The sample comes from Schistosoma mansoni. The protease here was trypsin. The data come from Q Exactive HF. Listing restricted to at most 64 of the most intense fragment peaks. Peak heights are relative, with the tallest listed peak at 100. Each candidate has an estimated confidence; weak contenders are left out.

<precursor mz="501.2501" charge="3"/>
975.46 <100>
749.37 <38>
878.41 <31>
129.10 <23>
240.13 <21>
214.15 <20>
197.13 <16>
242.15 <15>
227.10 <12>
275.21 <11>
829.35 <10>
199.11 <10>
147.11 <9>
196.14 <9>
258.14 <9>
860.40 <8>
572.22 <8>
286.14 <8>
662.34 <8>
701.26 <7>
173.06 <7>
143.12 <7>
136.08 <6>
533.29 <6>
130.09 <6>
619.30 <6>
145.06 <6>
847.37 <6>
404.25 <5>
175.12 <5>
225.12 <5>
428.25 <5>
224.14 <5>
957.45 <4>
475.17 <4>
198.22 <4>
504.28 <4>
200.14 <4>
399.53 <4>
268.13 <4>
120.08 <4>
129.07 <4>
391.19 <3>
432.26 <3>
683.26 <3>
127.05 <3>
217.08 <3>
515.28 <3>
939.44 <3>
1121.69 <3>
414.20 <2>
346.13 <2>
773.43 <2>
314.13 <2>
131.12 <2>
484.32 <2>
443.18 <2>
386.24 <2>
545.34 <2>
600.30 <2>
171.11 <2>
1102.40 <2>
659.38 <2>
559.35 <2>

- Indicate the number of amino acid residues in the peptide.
  13 residues in total.

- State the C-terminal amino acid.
  Lysine, written K.

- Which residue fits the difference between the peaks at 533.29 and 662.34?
  Observed difference: 129.05. Matching residue: glutamate (E). Residue mass: 129.04.

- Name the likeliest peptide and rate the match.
  DGLQLPESEEEKK
P(correct): 0.99

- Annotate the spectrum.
  129.10 y1-H2O; 130.09 y1-NH3; 143.12 internal GL-CO; 145.06 a2; 147.11 y1; 171.11 internal GL; 173.06 b2; 199.11 internal PE-CO; 214.15 internal LQ-CO; 217.08 internal ES; 227.10 internal PE; 242.15 internal LQ; 258.14 a3; 268.13 b3-H2O; 275.21 y2; 286.14 b3; 314.13 internal PES; 346.13 internal ESE; 386.24 y3-H2O; 404.25 y3; 414.20 b4; 443.18 internal PESE; 475.17 internal ESEE; 515.28 y4-H2O; 533.29 y4; 572.22 internal PESEE; 662.34 y5; 701.26 internal PESEEE; 749.37 y6; 860.40 y7-H2O; 878.41 y7; 957.45 y8-H2O; 975.46 y8

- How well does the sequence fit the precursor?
  m/z (calc) = 501.2509; error = -1.5 ppm.